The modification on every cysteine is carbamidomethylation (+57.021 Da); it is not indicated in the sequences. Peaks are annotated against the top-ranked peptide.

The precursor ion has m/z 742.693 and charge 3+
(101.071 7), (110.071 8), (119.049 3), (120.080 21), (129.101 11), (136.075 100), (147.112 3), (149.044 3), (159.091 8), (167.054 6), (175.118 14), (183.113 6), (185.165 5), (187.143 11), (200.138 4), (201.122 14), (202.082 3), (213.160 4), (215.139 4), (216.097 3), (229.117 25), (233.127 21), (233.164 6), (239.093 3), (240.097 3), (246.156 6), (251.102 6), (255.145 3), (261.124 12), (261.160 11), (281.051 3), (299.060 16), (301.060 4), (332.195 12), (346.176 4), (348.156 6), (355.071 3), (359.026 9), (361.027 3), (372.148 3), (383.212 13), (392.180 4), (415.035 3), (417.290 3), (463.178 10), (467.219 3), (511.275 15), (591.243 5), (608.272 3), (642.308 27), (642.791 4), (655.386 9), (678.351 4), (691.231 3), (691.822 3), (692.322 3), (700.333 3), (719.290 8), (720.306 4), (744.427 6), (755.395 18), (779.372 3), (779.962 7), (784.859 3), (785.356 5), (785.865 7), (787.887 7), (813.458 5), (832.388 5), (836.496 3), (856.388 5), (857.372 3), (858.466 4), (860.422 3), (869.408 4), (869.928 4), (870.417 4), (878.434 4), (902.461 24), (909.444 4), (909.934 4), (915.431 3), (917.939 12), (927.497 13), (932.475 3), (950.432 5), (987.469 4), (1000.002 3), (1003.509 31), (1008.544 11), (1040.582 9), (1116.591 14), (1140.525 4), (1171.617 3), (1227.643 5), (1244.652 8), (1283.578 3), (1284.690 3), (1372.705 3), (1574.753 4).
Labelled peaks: imm. Q (101.071); imm. H (110.071); imm. F (120.080); imm. Y (136.075); y1 (175.118); int. LT-CO (187.143); a2 (201.122); int. LT (215.139); b2 (229.117); int. YP-CO (233.127); int. FL-CO (233.164); y2 (246.156); int. YS (251.102); int. YP (261.124); int. FL (261.160); int. DQQ (372.148); y3 (383.212); b3 (392.180); int. PYSD (463.178); y4 (511.275); y5 (642.308); y11-NH3++ (678.351); int. PYSDQQ (719.290); y6 (755.395); y13-NH3++ (779.372); y13++ (787.887); y14++ (869.408); y7 (902.461); y15++ (917.939); y8 (1003.509); y9 (1116.591); y10 (1244.652); y11 (1372.705); y13 (1574.753)
Peptide: LDYPYSDQQLTFLMQHAR
Match confidence: 0.99
Chemical formula: C100H148N26O30S | Cleavages seen: 15 of 17 | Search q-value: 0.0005

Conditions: Protease for the digest: trypsin. Instrument for these spectra: Q Exactive HF-X.